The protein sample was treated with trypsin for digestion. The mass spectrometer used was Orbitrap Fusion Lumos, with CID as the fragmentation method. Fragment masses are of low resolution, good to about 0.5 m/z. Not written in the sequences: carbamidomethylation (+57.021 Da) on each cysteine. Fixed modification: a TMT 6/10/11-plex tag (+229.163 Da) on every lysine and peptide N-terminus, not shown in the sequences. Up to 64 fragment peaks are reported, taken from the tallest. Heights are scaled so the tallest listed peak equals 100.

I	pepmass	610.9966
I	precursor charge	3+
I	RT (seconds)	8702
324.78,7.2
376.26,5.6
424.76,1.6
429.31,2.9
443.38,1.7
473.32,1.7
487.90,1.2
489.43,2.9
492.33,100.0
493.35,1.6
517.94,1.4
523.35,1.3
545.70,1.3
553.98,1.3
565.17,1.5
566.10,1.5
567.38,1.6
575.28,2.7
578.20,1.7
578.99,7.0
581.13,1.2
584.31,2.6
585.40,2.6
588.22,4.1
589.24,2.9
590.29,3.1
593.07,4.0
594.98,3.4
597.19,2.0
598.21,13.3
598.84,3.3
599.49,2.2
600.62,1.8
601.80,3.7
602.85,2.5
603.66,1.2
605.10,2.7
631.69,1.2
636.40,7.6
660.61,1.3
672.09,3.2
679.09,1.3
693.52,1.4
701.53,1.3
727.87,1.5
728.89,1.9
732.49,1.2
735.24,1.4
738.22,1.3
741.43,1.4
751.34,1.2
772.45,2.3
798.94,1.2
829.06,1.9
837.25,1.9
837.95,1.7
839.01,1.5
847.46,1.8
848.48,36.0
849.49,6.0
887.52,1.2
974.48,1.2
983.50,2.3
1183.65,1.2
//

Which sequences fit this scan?
RFDYGDPDFIK
ID confidence: high

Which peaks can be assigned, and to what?
b3^2	324.78
y1	376.26
y2	489.43
b6^2	492.33
b8^2	598.21
parent-18^3	605.10
y3	636.40
b9^2	672.09
y5	848.48
y5 iso1	849.49
b6	983.50